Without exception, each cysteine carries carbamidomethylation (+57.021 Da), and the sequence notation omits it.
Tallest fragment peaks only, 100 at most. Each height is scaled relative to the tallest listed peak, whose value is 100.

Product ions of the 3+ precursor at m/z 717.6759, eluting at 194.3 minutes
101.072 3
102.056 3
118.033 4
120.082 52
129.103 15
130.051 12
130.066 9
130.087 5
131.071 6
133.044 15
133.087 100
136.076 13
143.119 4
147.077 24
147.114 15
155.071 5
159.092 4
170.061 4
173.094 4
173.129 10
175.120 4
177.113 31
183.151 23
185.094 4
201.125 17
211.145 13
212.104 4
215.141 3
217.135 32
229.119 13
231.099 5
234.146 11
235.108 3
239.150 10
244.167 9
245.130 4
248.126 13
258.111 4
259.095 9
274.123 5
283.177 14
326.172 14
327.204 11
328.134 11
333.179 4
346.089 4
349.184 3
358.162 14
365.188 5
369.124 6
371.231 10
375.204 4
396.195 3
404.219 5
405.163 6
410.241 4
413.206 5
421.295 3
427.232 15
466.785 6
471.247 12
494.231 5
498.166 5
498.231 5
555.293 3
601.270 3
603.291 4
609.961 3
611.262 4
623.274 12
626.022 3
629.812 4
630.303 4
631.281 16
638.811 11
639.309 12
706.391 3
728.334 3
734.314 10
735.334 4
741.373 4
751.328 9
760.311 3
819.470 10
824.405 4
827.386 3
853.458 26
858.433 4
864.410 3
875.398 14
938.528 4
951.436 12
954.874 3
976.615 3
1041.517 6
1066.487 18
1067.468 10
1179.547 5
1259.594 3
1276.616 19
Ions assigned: 147.114 y1; 234.146 y2; 365.188 y3; 494.231 y4; 623.274 y5; 751.328 y6; 864.410 y7; 1066.487 y9; 1276.616 y11; 638.811 y11²⁺; 229.119 b2; 358.162 b3; 471.247 b4; 631.281 b5; 728.334 b6; 875.398 b7; 129.103 y1-H2O; 130.087 y1-NH3; 734.314 y6-NH3; 1259.594 y11-NH3; 629.812 y11-H2O²⁺; 630.303 y11-NH3²⁺; 201.125 a2; 326.172 internal PLD; 405.163 internal CPF; 413.206 internal PLDS; 101.072 imm Q; 102.056 imm E; 120.082 imm F; 133.044 imm C(cam); 639.309 y11²⁺ 13C
Shortlist:
#1 VEELCPFPLDSLQQ(deam)EMSK (0.99)
Modifications: deamidation on Q14
Calculated mass: 2149.9912 Da
Mass error: +6.8 ppm
Intensity explained: 36%
Bonds covered: 14 of 17
Residues the ladder does not order: V1-E2, P8-L9, D10-S11

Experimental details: The sample is from Homo sapiens. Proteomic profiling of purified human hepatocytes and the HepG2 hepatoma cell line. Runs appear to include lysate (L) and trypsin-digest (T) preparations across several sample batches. Sample details: method: Q Exactive, LC-MS/MS. The protease used was trypsin. The technique used to fragment the peptides was HCD.